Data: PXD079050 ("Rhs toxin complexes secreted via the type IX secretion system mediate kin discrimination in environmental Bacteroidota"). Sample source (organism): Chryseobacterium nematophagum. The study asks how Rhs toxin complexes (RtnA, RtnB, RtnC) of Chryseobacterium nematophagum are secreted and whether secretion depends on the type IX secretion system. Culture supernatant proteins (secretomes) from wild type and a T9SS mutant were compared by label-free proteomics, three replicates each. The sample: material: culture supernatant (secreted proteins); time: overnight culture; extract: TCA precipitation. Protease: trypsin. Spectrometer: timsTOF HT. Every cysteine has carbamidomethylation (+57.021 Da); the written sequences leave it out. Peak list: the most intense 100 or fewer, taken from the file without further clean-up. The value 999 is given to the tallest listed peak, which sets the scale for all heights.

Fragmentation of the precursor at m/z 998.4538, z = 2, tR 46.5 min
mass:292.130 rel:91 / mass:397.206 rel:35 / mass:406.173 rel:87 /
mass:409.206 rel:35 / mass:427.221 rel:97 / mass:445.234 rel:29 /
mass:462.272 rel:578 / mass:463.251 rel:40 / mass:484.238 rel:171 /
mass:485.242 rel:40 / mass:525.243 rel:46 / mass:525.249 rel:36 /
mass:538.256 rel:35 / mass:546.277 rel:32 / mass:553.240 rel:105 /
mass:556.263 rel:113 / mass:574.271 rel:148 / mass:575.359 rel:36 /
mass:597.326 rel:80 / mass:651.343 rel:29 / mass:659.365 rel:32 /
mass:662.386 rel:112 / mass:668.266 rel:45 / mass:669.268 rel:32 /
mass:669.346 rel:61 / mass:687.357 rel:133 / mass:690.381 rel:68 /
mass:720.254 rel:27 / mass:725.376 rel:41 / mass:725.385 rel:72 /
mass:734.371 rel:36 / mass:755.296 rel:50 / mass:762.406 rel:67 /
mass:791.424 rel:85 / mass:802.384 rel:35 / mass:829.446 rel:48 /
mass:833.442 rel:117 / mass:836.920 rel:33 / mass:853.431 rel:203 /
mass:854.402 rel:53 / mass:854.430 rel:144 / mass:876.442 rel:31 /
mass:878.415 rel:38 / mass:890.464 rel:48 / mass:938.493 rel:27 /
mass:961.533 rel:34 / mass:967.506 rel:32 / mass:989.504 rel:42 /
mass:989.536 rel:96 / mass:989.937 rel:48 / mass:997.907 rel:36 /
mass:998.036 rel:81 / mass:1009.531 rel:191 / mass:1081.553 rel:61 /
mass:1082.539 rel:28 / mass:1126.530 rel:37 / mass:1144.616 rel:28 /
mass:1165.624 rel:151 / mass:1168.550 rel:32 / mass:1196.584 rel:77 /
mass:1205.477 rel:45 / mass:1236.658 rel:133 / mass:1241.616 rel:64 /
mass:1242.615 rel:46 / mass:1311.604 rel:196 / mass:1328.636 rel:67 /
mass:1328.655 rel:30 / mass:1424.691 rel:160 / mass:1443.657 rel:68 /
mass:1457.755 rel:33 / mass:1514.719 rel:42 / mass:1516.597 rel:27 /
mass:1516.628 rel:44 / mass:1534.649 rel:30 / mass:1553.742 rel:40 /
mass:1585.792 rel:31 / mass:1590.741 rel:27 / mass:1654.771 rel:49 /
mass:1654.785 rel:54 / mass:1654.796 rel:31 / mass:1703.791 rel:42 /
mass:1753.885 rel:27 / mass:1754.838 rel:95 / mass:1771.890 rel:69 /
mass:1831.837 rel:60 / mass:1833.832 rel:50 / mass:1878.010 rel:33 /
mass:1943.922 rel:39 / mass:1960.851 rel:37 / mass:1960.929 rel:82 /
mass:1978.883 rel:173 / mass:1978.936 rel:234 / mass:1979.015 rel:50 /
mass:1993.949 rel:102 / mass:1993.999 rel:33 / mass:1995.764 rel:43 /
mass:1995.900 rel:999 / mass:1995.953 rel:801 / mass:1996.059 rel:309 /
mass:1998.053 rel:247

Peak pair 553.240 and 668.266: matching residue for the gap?
Observed difference: 115.026. Matching residue: aspartate (D). Residue mass: 115.027.

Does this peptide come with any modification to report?
Modifications to report: none.

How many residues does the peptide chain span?
17 residues in total.

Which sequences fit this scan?
YQNFDSSSEFESIPAFK
How sure: high

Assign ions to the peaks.
462.272 is y4+ | 575.359 is y5+ | 662.386 is y6+ | 791.424 is y7+ | 938.493 is y8+ | 1241.616 is y11+ | 1328.636 is y12+ | 1443.657 is y13+ | 1590.741 is y14+ | 292.130 is b2+ | 406.173 is b3+ | 553.240 is b4+ | 668.266 is b5+ | 755.296 is b6+ | 1205.477 is b10+ | 1534.649 is b13+ | 1311.604 is y12-NH3+ | 1516.628 is b13-H2O+ | 525.243 is a4+ | 989.937 is prec-NH3++ | 1995.900 is prec+ | 427.221 is int(ESIP) | 669.268 is b5+ isotope | 1242.615 is y11+ isotope

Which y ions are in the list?
y4, y5, y6, y7, y8, y11, y12, y13 and y14.

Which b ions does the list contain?
b2, b3, b4, b5, b6, b10 and b13.